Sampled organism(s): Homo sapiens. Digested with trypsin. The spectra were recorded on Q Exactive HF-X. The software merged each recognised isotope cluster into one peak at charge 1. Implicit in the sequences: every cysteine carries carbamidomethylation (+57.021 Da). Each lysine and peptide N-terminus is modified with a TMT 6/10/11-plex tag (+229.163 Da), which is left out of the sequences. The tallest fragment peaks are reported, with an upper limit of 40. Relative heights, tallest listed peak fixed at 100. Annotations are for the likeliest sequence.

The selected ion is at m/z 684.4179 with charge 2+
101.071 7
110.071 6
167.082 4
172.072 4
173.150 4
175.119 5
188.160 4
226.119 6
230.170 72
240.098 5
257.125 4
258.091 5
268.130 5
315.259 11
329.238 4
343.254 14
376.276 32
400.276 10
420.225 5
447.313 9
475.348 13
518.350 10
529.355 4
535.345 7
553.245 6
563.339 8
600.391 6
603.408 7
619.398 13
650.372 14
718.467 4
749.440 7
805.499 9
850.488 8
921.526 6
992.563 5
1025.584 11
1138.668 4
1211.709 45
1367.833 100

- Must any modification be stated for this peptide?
  No.

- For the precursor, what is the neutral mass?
  Result 1366.821 Da; calc: (m/z − 1.00728) × 2.

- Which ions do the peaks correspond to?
  precursor+	1367.833
cleaved tag	230.170
y1+	376.276
b1+	343.254
b4+	650.372
y4+	619.398
y8+	1025.584
a1+	315.259
b2+	400.276
y3+	518.350
y2+	447.313
y6+	805.499
b3+	563.339
b6+	850.488
a3+	535.345
b5+	749.440
b7+	921.526
b8+	992.563
y5+	718.467

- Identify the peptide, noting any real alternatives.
  LGYSVTAAK
Certainty: 0.99

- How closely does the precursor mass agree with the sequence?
  We calculate m/z 684.4186, so the error is -1.0 ppm.

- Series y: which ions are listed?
  y1, y2, y3, y4, y5, y6 and y8.